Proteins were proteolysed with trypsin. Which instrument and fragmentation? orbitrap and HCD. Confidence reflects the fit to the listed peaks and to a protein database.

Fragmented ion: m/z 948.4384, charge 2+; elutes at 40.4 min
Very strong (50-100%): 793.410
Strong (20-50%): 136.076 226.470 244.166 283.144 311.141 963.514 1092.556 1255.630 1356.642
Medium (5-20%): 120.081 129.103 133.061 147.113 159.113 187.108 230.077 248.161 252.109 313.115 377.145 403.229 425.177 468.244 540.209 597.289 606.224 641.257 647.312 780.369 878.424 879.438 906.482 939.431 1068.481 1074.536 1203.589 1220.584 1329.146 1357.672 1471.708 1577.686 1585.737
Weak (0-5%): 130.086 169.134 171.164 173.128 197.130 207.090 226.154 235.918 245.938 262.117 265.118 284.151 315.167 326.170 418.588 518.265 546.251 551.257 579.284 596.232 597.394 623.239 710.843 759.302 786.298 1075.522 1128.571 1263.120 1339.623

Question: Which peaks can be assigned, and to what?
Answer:
m/z 120.081: imm(F)
m/z 129.103: y1-H2O
m/z 130.086: y1-NH3
m/z 136.076: imm(Y)
m/z 147.113: y1
m/z 169.134: int(PV-CO)
m/z 197.130: int(PV)
m/z 230.077: int(ND)
m/z 248.161: y2
m/z 262.117: int(FN)
m/z 265.118: int(TY)
m/z 283.144: a2
m/z 311.141: b2
m/z 326.170: int(PVE)
m/z 377.145: int(FND)
m/z 425.177: b3
m/z 468.244: y4
m/z 540.209: b4
m/z 579.284: y5-H2O
m/z 597.289: y5
m/z 623.239: b5-H2O
m/z 641.257: b5
m/z 793.410: y7
m/z 906.482: y8
m/z 939.431: parent-H2O(2+)
m/z 963.514: y9
m/z 1074.536: y10-H2O
m/z 1075.522: y10-NH3
m/z 1092.556: y10
m/z 1255.630: y11
m/z 1471.708: y13
m/z 1585.737: y14

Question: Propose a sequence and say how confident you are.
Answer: YFNDTYEGLPVEGYTK
Chance of being right: 99%

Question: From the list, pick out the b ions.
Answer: b2, b3, b4 and b5.

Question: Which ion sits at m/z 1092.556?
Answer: m/z 1092.556, ion y10, the last 10 residues (EGLPVEGYTK), charge 1+.

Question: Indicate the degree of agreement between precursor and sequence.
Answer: The calculated value is m/z 948.4385, and the resulting error is -0.1 ppm.

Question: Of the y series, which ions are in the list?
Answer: y1, y2, y4, y5, y7, y8, y9, y10, y11, y13 and y14.